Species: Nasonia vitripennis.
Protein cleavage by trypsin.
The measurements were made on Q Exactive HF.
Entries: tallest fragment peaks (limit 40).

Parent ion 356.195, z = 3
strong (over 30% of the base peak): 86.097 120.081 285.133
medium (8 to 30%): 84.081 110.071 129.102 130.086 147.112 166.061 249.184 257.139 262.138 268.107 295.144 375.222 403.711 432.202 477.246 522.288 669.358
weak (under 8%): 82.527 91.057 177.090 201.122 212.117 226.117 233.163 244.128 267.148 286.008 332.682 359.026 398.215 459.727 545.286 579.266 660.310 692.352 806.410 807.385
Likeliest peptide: IFHFFIDK (99%)
Explained intensity: 82%
Backbone bonds with an ion: 7 of 7
Protein: NADP-dependent oxidoreductase domain-containing protein (100114086, A0A7M7GCF8)
Protein positions: 328-335
Taxon: Nasonia vitripennis
Peaks accounted for: {"y1": 147.11, "y2": 262.14, "y3": 375.22, "y4": 522.29, "y5": 669.36, "y6": 806.41, "y6^2+": 403.71, "y7^2+": 477.25, "b3": 398.22, "b4": 545.29, "b5": 692.35, "y1-H2O": 129.10, "y1-NH3": 130.09, "y2-H2O": 244.13, "a2": 233.16, "int. FH-CO": 257.14, "int. FF-CO": 267.15, "int. FH": 285.13, "int. FF": 295.14, "int. FHF": 432.20, "int. FHFF": 579.27, "immonium K-NH3": 84.08, "immonium L/I": 86.10, "immonium H": 110.07, "immonium F": 120.08}